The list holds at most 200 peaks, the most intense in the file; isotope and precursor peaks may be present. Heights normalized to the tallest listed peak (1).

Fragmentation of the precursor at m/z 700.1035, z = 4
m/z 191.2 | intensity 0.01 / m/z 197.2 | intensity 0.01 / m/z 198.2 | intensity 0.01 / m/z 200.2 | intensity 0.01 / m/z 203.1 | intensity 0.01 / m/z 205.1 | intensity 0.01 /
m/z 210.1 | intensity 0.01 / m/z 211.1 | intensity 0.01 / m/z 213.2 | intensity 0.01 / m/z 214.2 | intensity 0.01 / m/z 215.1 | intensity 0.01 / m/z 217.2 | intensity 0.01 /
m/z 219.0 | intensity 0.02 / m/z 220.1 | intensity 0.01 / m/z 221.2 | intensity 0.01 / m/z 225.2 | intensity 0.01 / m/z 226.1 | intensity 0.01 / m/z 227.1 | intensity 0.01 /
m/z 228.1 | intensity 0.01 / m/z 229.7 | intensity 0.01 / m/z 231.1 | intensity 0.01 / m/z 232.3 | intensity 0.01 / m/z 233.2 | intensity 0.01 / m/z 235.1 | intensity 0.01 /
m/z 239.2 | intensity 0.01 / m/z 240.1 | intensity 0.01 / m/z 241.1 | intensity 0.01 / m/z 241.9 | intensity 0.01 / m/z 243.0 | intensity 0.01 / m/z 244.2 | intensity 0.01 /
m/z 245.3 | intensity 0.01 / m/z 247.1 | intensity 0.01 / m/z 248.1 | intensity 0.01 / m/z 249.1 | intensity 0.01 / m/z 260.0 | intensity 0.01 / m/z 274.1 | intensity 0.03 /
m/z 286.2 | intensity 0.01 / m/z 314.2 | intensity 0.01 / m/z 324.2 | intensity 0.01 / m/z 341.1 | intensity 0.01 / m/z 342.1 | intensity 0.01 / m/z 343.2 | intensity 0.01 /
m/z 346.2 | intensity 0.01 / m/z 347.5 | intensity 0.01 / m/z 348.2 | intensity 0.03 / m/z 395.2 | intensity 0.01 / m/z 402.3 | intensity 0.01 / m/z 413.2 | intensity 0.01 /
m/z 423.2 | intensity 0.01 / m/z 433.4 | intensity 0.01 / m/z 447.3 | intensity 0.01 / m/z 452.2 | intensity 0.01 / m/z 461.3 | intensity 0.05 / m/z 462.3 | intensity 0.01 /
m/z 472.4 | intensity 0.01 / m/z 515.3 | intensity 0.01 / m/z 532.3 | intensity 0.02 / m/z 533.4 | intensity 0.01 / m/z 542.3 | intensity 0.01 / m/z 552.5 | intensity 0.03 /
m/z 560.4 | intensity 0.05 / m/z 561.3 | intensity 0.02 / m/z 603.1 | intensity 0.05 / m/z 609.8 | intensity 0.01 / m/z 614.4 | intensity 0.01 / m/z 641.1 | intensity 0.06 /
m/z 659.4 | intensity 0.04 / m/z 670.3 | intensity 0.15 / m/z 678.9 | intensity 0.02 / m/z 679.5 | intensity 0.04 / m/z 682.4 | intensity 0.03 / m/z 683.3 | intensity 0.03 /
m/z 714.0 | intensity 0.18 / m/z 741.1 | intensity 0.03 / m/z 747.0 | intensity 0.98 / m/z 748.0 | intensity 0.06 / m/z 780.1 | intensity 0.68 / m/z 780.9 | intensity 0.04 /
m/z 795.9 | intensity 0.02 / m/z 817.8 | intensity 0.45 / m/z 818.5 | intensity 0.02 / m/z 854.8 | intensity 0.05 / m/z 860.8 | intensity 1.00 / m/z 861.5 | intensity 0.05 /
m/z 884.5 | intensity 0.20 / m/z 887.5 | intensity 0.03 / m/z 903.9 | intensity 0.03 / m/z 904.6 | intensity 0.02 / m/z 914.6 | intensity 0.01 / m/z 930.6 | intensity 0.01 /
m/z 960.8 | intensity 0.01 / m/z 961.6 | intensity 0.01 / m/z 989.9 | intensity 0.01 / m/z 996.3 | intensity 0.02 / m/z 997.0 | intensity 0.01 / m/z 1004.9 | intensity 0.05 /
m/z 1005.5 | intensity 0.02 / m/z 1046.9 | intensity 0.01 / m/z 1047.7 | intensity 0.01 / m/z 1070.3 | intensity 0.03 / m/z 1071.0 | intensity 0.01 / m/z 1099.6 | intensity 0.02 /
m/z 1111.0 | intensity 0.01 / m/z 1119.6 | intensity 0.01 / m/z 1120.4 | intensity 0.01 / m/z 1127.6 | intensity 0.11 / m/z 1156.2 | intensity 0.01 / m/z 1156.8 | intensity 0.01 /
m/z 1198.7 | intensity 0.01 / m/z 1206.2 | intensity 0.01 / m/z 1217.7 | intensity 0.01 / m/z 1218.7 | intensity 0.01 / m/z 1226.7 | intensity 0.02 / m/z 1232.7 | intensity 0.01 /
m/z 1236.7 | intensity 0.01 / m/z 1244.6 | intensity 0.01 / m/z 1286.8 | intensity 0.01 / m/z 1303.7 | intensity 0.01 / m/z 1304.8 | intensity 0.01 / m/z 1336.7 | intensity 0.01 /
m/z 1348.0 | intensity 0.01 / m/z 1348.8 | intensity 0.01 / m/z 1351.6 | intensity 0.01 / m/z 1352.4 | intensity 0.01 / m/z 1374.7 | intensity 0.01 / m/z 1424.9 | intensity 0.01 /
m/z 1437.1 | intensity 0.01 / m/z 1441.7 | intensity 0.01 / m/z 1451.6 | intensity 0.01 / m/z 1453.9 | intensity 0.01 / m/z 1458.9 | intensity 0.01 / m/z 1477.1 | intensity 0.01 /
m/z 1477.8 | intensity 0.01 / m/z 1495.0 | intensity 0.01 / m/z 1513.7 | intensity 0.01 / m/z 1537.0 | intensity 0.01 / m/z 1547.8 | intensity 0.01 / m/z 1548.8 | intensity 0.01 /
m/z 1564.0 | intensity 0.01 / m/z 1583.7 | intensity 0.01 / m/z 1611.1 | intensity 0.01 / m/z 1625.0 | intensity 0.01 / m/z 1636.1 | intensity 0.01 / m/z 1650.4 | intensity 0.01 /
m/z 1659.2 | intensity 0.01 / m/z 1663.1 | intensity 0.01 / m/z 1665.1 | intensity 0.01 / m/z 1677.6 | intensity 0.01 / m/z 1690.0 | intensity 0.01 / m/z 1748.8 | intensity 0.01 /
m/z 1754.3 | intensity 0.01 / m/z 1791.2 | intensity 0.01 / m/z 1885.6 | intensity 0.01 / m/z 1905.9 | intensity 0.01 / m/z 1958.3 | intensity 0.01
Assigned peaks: {"860.8": "y23+++", "747.0": "y20+++", "780.1": "y21+++", "817.8": "y22+++ or b22+++", "884.5": "y24+++ or b24+++", "714.0": "y19+++", "670.3": "y18+++", "641.1": "y17+++", "560.4": "b5", "461.3": "b4", "1004.9": "y18++", "603.1": "y16+++", "659.4": "b6", "1070.3": "y19++", "903.9": "y16++", "348.2": "b3", "552.5": "y10++", "532.3": "a5", "561.3": "b5 isotope", "462.3": "b4 isotope"}
Proposed sequence: FAELVVMSNPSKFEDAEDIAKESLK
Match confidence: 99%
Close rivals: none
Matched intensity: 79%; Cleavages seen: 9 of 24; Protein: Uncharacterized protein (NWMN_1196, A0A0H3KG60); Position in protein: 10-34; Protein's organism: Staphylococcus aureus; Order not fixed by the main ion series: F1-A2, P10-D15, A16-K25

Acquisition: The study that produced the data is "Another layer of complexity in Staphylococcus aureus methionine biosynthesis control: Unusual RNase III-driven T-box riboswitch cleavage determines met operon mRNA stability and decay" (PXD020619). Sample species: Staphylococcus aureus subsp. aureus str. Newman. Experimental condition: strain: Newman; material: cells; medium: chemically defined medium without methionine; treatment: methionine addition after methionine deprivation; dose: 10 mM methionine. Proteins were proteolysed with trypsin. MS2 resolution: low (0.5 m/z tolerance).